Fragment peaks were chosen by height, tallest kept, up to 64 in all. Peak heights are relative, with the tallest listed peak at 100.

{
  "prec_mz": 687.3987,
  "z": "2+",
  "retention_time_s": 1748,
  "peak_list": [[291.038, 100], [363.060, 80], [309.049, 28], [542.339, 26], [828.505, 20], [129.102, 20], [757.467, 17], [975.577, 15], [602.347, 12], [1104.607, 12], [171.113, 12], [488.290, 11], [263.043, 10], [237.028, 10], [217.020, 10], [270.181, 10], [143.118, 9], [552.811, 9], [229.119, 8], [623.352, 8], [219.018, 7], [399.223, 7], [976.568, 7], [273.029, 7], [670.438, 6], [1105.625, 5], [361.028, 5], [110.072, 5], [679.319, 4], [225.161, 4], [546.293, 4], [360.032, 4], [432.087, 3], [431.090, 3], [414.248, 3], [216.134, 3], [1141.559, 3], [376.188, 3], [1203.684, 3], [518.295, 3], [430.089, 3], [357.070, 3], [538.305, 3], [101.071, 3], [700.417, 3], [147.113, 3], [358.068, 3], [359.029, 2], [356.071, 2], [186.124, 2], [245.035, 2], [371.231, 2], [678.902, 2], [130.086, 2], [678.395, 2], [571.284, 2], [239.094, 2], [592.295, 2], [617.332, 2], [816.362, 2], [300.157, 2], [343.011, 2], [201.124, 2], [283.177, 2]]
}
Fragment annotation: 147.113 y1, 542.339 y5, 670.438 y6, 757.467 y7, 828.505 y8, 975.577 y9, 488.290 y9++, 1104.607 y10, 552.811 y10++, 1203.684 y11, 602.347 y11++, 171.113 b2, 270.181 b3, 399.223 b4, 546.293 b5, 617.332 b6, 129.102 y1-H2O, 130.086 y1-NH3, 143.118 a2, 371.231 a4, 518.295 a5, 678.395 precursor-H2O++, 376.188 int VEF, 678.902 precursor-H2O++ M+1
Peptide candidates:
1. GIVEFASKPAARK - firm
Modified residues: none | Monoisotopic mass: 1372.7827 Da | Error: +0.1 ppm | Cleavages seen: 8 of 12 | Source protein: Splicing factor, proline- and glutamine-rich (Sfpq, Q8VIJ6) | Position in protein: 406-418 | Taxon: Mus musculus | Neutral mass: 1372.783 Da

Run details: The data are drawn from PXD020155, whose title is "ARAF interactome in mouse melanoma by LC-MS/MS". The sample analysed here came from Mus musculus. Conditions of this sample: strain: NRAS-mutated mouse melanoma cells; material: cultured melanoma cells; medium: HAM F-12 with 10% fetal bovine serum; extract: anti-ARAF immunoprecipitation, on-bead tryptic digest. Peptides were generated by digestion with trypsin. Data were collected with HCD fragmentation on Q Exactive HF-X.